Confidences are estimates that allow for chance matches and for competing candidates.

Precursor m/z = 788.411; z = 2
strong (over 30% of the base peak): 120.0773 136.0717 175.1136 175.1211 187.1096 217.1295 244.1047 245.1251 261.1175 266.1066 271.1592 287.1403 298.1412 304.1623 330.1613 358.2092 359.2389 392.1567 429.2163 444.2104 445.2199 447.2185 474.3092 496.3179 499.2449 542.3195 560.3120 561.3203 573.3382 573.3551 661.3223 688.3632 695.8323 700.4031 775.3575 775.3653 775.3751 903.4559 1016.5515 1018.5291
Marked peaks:
* 175.1211 = y1
* 187.1096 = b2
* 287.1403 = y2-NH3
* 304.1623 = y2
* 429.2163 = b4-H2O
* 447.2185 = b4
* 560.3120 = b5
* 661.3223 = y6
* 775.3653 = y7
Best match: SVLM[Oxidation]LLQNANTAER
Confidence in the match: near certain, 99%
PTMs: oxidation on M4 | Monoisotopic mass: 1574.8086 Da | Bond coverage: 7 of 13 | Source protein: Dolichyl-diphosphooligosaccharide--protein glycosyltransferase 48 kDa subunit (CHLRE_14g614100v5, A0A2K3CXI7) | Species: Chlamydomonas reinhardtii

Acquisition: Organism(s): Chlamydomonas reinhardtii. Peptides were generated by digestion with trypsin. What were the spectra measured on? TripleTOF 5600.